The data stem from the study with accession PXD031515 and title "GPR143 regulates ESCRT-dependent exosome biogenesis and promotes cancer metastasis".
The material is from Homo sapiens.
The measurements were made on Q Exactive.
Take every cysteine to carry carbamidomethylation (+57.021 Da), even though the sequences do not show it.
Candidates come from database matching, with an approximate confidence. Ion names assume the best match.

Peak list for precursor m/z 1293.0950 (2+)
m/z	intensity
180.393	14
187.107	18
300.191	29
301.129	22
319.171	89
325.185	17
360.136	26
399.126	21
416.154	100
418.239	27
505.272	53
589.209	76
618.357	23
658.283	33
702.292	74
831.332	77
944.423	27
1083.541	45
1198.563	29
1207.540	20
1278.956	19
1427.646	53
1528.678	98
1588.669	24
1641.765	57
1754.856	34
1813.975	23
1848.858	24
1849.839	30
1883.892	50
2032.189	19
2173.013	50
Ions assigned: int. SV = 187.107, int. LSV = 300.191, int. WN = 301.129, y_3 = 319.171, b_2 = 360.136, int. WND = 416.154, y_4 = 418.239, y_5 = 505.272, b_4 = 589.209, y_6 = 618.357, b_5 = 702.292, b_6 = 831.332, b_7 = 944.423, y_11 = 1083.541, y_12 = 1198.563, y_14 = 1427.646, y_15 = 1528.678, y_16 = 1641.765, y_17 = 1754.856, y_18 = 1883.892
Best candidate: [Acetyl]-MWNDIELLTNDDTGSGYLSVGSR (confident, 99%)
Molecular formula: C110H169N29O41S
Share of listed intensity explained: 77%
Backbone bonds with an ion: 13 of 22
Species: Homo sapiens
Order taken from the database: M1-W2, N3-D4, N10-D11, T13-Y17, G21-R23